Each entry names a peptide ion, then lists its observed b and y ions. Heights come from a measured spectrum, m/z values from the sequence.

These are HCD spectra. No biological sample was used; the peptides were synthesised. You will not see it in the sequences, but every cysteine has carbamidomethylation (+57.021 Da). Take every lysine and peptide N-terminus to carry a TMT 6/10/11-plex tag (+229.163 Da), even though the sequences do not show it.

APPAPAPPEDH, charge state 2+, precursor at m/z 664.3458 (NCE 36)
156.0768 58 y1+
271.1037 31 y2+
301.2073 60 b1+
398.2601 24 b2+
400.1463 5 y3+
497.1991 37 y4+
514.2458 9 y10++
566.3500 69 b4+
594.2518 100 y5+
663.4027 12 b5+
665.2889 6 y6+
734.4398 86 b6+
762.3417 11 y7+
831.4926 6 b7+
1027.4844 15 y10+
1057.5880 4 b9+
1172.6149 7 b10+

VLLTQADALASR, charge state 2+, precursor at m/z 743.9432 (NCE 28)
175.1190 15 y1+
262.1510 3 y2+
329.2386 66 b1+
333.1881 3 y3+
442.3227 41 b2+
446.2722 3 y4+
517.3093 100 y5+
555.4067 36 b3+
632.3362 6 y6+
656.4544 14 b4+
703.3734 8 y7+
784.5130 9 b5+
831.4319 11 y8+
855.5501 6 b6+
932.4796 28 y9+
970.5771 57 b7+
1041.6141 11 b8+
1045.5636 24 y10+
1154.6982 6 b9+
1158.6477 43 y11+
1225.7354 7 b10+
1312.7673 4 b11+

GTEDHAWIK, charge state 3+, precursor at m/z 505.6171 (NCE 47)
287.1917 5 b1+
376.2757 42 y1+
385.1875 17 b5++
388.2393 8 b2+
420.7061 1 b6++
489.3598 26 y2+
517.2819 18 b3+
632.3089 100 b4+
675.4391 9 y3+
746.4763 3 y4+
769.3678 3 b5+

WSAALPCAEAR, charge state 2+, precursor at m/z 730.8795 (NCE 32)
175.1190 41 y1+
246.1561 55 y2+
375.1987 2 y3+
416.2495 38 b1+
446.2358 5 y4+
503.2816 23 b2+
574.3187 26 b3+
606.2664 2 y5+
645.3558 71 b4+
703.3192 40 y6+
758.4398 100 b5+
816.4033 16 y7+
887.4404 20 y8+
958.4775 21 y9+
1015.5233 9 b7+
1045.5095 75 y10+
1086.5604 6 b8+
1215.6029 18 b9+
1286.6400 11 b10+

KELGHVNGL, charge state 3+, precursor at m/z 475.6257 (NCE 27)
132.1019 2 y1+
189.1234 6 y2+
303.1663 12 y3+
358.7390 2 b2++
402.2347 2 y4+
415.2810 1 b3++
443.7917 12 b4++
512.3212 100 b5++
561.8554 39 b6++
618.8769 6 b7++
647.3876 3 b8++

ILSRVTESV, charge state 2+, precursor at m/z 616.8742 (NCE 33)
118.0863 12 y1+
205.1183 50 y2+
334.1609 6 y3+
343.2543 68 b1+
350.2394 41 b4++
399.7736 10 b5++
435.2086 3 y4+
450.2974 12 b6++
456.3383 22 b2+
514.8187 100 b7++
543.3704 7 b3+
558.3347 59 b8++
690.3781 3 y6+
699.4715 2 b4+
777.4101 11 y7+
798.5399 3 b5+
890.4942 40 y8+
1028.6301 4 b7+

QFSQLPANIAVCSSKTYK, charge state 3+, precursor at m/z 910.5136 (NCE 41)
120.0811 7 imm(F)
358.2288 80 b1+
376.2757 33 y1+
505.2972 28 b2+
539.3391 17 y2+
592.3292 37 b3+
640.3867 21 y3+
666.3733 5 y7++
720.3878 100 b4+
833.4719 68 b5+
949.0345 3 y13++
1001.5618 5 b7+
1084.6766 7 y5+
1115.6046 7 b8+
1171.7087 7 y6+
1177.6326 3 b17++
1331.7394 6 y7+
1430.8077 4 y8+

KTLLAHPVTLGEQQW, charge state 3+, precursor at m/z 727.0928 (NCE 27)
205.0972 42 y1+
294.2177 1 b1++
333.1557 35 y2+
401.2836 4 b3++
457.8256 5 b4++
461.2143 5 y3+
493.3441 18 b5++
561.8736 100 b6++
587.4281 1 b1+
610.4000 16 b7++
647.2784 1 y5+
659.9342 62 b8++
710.4580 27 b9++
760.3624 3 y6+
767.0001 23 b10++
795.5108 22 b11++
860.0321 70 b12++
861.4101 3 y7+
914.6439 1 b4+
924.0614 71 b13++
985.6810 8 b5+
988.0907 26 b14++
1057.5312 3 y9+
1122.7400 12 b6+

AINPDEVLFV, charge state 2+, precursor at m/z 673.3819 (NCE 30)
118.0863 1 y1+
265.1547 41 y2+
301.2073 2 b1+
378.2387 2 y3+
414.2914 5 b2+
528.3343 42 b3+
740.4140 18 b5+
869.4566 100 b6+
968.5250 70 b7+
1081.6091 35 b8+

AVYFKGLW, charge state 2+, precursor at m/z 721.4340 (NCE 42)
301.2073 100 b1+
400.2757 73 b2+
534.3363 15 b5++
562.8470 19 b6++
563.3391 72 b3+
710.4075 24 b4+
732.4606 16 y4+
879.5290 10 y5+
1042.5923 9 y6+

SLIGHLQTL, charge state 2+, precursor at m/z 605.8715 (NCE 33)
132.1019 7 y1+
233.1496 5 y2+
317.2022 2 b1+
361.2082 7 y3+
369.2290 100 b5++
425.7710 42 b6++
430.2863 7 b2+
474.2922 1 y4+
489.8003 77 b7++
540.3242 21 b8++
543.3704 12 b3+
600.3918 40 b4+
611.3511 2 y5+
668.3726 2 y6+
737.4507 43 b5+
850.5348 20 b6+
978.5934 2 b7+

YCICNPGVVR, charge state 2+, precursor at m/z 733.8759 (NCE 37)
175.1190 100 y1+
274.1874 8 y2+
373.2558 4 y3+
393.2336 42 b1+
401.2054 28 y7++
430.2773 6 y4+
527.3300 42 y5+
553.2642 57 b2+
641.3729 13 y6+
666.3483 41 b3+
801.4036 28 y7+
826.3789 40 b4+
914.4877 18 y8+
940.4218 76 b5+
1037.4746 5 b6+
1074.5183 50 y9+
1094.4961 33 b7+
1193.5645 17 b8+
1292.6329 13 b9+

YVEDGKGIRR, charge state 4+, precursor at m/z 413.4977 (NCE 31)
175.1190 22 y1+
251.1664 1 y4++
305.8732 100 y6+++
331.2201 2 y2+
344.2155 13 y7+++
393.2336 22 b1+
420.2525 4 y9+++
458.3061 6 y6++
492.3019 21 b2+
492.9573 5 b9+++
515.8196 3 y7++
580.3409 3 y8++
604.3398 2 b7++
621.3445 16 b3+
629.8751 5 y9++
660.8818 3 b8++
736.3715 37 b4+

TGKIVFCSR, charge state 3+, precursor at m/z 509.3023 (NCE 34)
175.1190 50 y1+
262.1510 9 y2+
331.2179 11 b1+
373.2523 23 b3++
388.2393 7 b2+
422.1816 5 y3+
429.7943 54 b4++
479.3285 100 b5++
552.8627 78 b6++
569.2501 18 y4+
598.3446 33 y8++
632.8781 38 b7++
668.3185 11 y5+
676.3940 47 b8++
781.4025 8 y6+